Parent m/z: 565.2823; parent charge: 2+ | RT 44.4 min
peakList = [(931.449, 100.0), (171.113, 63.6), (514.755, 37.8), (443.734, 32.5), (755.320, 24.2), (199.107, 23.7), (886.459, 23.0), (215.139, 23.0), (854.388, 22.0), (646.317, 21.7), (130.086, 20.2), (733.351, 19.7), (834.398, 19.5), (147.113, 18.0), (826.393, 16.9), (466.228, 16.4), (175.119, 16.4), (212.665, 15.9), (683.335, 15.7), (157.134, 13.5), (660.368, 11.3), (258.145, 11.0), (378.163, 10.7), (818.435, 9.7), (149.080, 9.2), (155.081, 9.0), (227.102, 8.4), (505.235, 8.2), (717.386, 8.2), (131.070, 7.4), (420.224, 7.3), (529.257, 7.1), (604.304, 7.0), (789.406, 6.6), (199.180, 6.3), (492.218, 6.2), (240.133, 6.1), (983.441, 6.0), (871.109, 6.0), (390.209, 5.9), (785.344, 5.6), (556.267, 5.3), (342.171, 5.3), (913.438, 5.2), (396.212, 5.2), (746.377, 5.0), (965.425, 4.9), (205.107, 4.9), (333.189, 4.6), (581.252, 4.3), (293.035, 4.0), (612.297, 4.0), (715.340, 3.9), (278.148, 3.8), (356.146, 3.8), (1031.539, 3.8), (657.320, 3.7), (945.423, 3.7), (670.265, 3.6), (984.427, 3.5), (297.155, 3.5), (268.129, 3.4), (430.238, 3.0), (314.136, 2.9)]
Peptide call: TPPTSPESWK - confident
Precursor error: +4.3 ppm | Precursor neutral mass: 1128.550 Da
What each peak is:
147.11	y1
333.19	y2
420.22	y3
646.32	y5
733.35	y6
834.40	y7
931.45	y8
466.23	y8²⁺
514.76	y9²⁺
199.11	b2
983.44	b9
130.09	y1-NH3
715.34	y6-H2O
913.44	y8-H2O
278.15	b3-H2O
965.43	b9-H2O
171.11	a2
227.10	PE internal
314.14	SPE internal

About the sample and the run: The sample is from Mus musculus. The sample: strain: AML12; material: hepatocyte cell line cells; genotype: doxycycline-inducible Uhrf2-BioID; treatment: doxycycline + MG-132; dose: doxycycline 10 ug/ml, MG-132 5 uM; medium: DMEM, 10% FBS, 1% penicillin/streptomycin, 50 uM biotin; extract: streptavidin pull-down of biotinylated proteins. Peptides were produced with trypsin as the protease. Data acquired on Q Exactive HF.